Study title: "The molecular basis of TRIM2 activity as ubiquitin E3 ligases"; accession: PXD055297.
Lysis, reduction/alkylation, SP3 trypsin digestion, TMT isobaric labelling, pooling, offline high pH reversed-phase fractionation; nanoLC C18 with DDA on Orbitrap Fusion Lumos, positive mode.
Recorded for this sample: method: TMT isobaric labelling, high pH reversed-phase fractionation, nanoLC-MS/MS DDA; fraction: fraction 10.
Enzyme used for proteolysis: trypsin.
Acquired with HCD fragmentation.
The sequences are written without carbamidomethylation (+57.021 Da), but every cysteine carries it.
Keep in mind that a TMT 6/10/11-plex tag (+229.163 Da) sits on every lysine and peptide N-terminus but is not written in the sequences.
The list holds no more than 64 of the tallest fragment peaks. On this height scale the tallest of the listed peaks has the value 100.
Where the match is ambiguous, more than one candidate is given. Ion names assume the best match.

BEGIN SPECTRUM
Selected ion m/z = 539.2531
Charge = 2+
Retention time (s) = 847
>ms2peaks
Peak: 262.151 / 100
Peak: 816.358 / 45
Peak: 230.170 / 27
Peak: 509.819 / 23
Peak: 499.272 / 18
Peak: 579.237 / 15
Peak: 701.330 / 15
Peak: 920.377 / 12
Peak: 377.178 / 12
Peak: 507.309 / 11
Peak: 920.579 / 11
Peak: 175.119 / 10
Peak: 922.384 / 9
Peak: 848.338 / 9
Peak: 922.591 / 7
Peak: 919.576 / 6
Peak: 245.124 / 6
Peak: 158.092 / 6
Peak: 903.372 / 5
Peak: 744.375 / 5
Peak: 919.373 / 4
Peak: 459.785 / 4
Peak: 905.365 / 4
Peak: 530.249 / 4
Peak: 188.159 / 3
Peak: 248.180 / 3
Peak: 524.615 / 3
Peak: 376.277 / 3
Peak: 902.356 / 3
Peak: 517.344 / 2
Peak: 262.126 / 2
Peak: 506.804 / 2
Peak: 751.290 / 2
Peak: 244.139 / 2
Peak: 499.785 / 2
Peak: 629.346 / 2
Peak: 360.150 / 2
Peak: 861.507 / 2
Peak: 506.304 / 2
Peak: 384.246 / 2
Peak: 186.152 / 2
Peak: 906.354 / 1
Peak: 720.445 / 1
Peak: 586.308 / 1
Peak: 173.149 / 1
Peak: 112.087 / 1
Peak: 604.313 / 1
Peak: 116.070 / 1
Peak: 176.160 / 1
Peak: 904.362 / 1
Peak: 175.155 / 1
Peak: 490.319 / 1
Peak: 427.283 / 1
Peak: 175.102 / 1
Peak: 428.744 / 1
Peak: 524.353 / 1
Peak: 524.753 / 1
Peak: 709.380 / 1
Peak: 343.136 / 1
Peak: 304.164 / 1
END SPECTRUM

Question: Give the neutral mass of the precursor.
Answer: Take the m/z, subtract 1.00728, multiply what remains by 2, and you get 1076.492 Da.

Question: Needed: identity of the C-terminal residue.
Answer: The residue is arginine (R).

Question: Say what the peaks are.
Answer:
175.119	y1
262.151	y2
377.178	y3
579.237	y5
751.290	y7
384.246	b2
499.272	b3
586.308	b4
701.330	b5
816.358	b6
158.092	y1-NH3
244.139	y2-H2O
245.124	y2-NH3
360.150	y3-NH3
530.249	prec-H2O 2+
112.087	immonium R-NH3
230.170	cleaved tag

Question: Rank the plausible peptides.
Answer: PGDSDDSR
Certainty: confident
Lower-ranked matches: nothing close

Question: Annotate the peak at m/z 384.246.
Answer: m/z 384.246 is due to b2, that is, the first 2 residues (PG), charge 1+.

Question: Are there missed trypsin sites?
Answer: No missed cleavages.

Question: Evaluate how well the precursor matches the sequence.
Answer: Expected m/z 539.2541; deviation -1.9 ppm.